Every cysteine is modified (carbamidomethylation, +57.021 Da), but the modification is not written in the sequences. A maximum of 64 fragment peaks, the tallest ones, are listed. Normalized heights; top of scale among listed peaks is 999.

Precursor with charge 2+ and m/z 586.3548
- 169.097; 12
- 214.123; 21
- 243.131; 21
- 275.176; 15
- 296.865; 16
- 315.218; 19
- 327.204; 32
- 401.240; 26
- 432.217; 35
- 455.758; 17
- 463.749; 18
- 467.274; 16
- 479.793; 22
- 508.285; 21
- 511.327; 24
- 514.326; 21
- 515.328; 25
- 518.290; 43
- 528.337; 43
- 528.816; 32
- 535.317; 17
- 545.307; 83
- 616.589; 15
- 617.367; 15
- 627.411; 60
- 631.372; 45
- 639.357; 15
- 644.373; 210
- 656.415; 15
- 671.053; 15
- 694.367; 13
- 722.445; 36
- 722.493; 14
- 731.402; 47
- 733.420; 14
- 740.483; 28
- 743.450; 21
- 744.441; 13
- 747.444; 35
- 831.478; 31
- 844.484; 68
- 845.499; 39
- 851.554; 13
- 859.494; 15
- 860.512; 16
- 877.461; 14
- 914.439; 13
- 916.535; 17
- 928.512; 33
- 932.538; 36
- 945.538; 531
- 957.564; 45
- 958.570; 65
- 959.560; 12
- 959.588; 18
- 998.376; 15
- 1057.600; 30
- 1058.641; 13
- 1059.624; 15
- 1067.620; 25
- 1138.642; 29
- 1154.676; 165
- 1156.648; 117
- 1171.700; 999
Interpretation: LLSK(hib)VLQER
ID confidence: high, 90%
Modified residues: hydroxyisobutyrylation on K4 | Calculated monoisotopic mass: 1170.6972 Da | Explained intensity: 59% | Cleavages seen: 5 of 8 | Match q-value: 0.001 | Protein: Dihydroorotate dehydrogenase (quinone), mitochondrial (Dhodh, O35435) | Residues: 232-240 | Measured neutral mass: 1170.695 Da | Order not shown by the fragments: S3-K4, Q7-R9
Peak identities:
y3	432.217
y4	545.307
y5	644.373
y7	945.538
y8	1058.641
b4	528.337
b5	627.411
b6	740.483
y7-NH3	928.512
b6-H2O	722.493
precursor	1171.700
SK(hib)V internal	401.240
LSK(hib)V internal	514.326

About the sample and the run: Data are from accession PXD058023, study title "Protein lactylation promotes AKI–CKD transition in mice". The sample under study is from Mus musculus. Recorded for this sample: material: kidney. Cleaved with trypsin. Acquisition was done on timsTOF Pro. Fragment m/z values are singly charged equivalents where a charge could be assigned, and as recorded otherwise.